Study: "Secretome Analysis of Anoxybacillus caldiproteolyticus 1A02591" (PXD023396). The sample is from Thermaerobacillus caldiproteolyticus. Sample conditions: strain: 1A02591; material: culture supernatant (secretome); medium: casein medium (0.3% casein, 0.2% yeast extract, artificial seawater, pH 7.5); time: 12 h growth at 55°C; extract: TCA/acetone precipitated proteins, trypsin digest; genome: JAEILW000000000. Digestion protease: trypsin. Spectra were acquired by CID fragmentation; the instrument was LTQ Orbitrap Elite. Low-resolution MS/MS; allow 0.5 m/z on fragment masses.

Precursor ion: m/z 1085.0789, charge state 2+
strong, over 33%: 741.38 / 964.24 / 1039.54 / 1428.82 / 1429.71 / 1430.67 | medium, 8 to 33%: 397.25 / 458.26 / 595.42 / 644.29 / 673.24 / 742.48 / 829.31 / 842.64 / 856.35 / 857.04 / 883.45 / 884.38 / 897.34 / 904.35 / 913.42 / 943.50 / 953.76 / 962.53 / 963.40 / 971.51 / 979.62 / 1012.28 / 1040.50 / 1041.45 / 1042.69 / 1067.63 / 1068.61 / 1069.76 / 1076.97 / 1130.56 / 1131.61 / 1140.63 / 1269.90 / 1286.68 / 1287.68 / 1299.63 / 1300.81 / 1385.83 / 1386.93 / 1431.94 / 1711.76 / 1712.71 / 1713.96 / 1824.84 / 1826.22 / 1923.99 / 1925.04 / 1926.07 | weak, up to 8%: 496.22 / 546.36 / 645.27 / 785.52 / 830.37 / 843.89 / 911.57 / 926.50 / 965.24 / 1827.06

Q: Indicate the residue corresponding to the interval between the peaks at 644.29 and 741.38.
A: The gap amounts to 97.09; the matching residue is proline (P) at residue mass 97.05.

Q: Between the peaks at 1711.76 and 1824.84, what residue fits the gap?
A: Gap 113.08: leucine or isoleucine (L/I), residue mass 113.08.

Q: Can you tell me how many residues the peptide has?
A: A total of 19 residues.

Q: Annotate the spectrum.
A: y4 = 458.26, y6 +GE = 644.29, y7 +P = 741.38, y10 +PYE = 1130.56, y11 +R = 1286.68, y12 +V = 1385.83, y15++ +GQI = 842.64, y17++ +NE = 964.24, b8 = 883.45, b9 +R = 1039.54, b11 +PY = 1299.63, b12 +E = 1428.82, b15 +PGE = 1711.76, b15++ = 856.35, b16 +I = 1824.84, b17 +V = 1923.99, b17++ = 962.53, y7 iso1 = 742.48, b9 iso1 = 1040.50, y10 iso1 = 1131.61, y11 iso1 = 1287.68, b11 iso1 = 1300.81, b12 iso1 = 1429.71, b15 iso1 = 1712.71, b17 iso1 = 1925.04

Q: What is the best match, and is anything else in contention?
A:
* IENEGQIVRPYEPGEIVVK: 99%

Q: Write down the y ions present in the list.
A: y4, y6, y7, y10, y11, y12, y15 and y17.

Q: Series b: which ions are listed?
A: b8, b9, b11, b12, b15, b16 and b17.

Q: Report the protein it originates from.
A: 2-succinylbenzoate--CoA ligase (menE, A0A7W0BWW1), residues 324 to 342.

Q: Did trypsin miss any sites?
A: No, none.